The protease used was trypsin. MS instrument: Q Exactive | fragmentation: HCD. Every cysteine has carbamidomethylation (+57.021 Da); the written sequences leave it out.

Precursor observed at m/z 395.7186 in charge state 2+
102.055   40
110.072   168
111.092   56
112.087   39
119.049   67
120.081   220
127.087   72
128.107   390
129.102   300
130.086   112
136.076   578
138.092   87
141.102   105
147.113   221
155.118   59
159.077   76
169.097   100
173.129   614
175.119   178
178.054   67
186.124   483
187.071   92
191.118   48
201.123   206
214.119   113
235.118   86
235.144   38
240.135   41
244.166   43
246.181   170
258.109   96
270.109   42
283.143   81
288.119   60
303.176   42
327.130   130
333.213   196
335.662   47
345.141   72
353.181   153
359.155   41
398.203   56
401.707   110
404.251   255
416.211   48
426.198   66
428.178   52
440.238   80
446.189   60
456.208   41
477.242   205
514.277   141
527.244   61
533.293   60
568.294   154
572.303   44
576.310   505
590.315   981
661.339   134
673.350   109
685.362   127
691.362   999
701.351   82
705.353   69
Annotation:
m/z 102.055: immonium E
m/z 129.102: y1-H2O+
m/z 130.086: y1-NH3+
m/z 147.113: y1+
m/z 173.129: a2+
m/z 201.123: b2+
m/z 240.135: b3-H2O+
m/z 246.181: y2+
m/z 258.109: int. GEA
m/z 270.109: int. TGE-H2O
m/z 288.119: int. TGE
m/z 333.213: y3+
m/z 345.141: int. GEAS
m/z 359.155: int. TGEA
m/z 404.251: y4+
m/z 527.244: b6-H2O+
m/z 533.293: y5+
m/z 572.303: y6-H2O+
m/z 590.315: y6+
m/z 673.350: y7-H2O+
m/z 691.362: y7+
Likeliest peptide: VTGEASVK
Reliability: 99%
Alternative assignments: none close
Formula: C33H59N9O13 | Calculated mass: 789.4232 Da | Bond coverage: 7 of 7 | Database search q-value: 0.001 | Measured neutral mass: 789.423 Da